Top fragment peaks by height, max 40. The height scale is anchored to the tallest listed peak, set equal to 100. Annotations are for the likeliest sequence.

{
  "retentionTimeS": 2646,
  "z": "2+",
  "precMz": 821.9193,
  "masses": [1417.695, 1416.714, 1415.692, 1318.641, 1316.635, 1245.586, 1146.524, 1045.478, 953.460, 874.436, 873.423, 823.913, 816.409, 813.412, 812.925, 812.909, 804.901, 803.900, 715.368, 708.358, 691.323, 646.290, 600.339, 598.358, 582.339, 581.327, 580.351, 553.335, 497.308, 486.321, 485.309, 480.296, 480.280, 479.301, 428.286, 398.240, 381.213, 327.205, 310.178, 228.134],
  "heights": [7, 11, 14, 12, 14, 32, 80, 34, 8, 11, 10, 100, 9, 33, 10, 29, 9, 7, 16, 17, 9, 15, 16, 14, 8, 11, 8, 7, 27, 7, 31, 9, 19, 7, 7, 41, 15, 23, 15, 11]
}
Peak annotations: 428.286 (y4), 485.309 (y5), 600.339 (y6), 715.368 (y7), 816.409 (y8), 873.423 (y9), 1045.478 (y11), 1146.524 (y12), 1245.586 (y13), 1316.635 (y14), 1415.692 (y15), 708.358 (y15++), 228.134 (b2), 327.205 (b3), 398.240 (b4), 497.308 (b5), 598.358 (b6), 310.178 (b3-NH3), 381.213 (b4-NH3), 479.301 (b5-H2O), 480.280 (b5-NH3), 580.351 (b6-H2O), 581.327 (b6-NH3), 812.909 (p-H2O++), 813.412 (p-NH3++)
Match: QVVAVTGDGTN[Deamidated]DGPALK
Assignment confidence: 99%
Elemental formula: C69H115N19O27; Calculated monoisotopic mass: 1641.8210 Da; Intensity explained: 70%; Backbone bonds with an ion: 11 of 16; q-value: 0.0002; Neutral mass: 1641.824 Da; Order taken from the database: Q1-V2, G7-D8, P14-K17

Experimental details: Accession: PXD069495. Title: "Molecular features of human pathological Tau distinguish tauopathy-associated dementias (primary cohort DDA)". The biological source of the sample is Homo sapiens. Sample details: material: cerebral cortex; clinical group: chronic traumatic encephalopathy; extract: sarkosyl-insoluble fraction. The proteins had been digested by trypsin. Recorded on timsTOF Pro.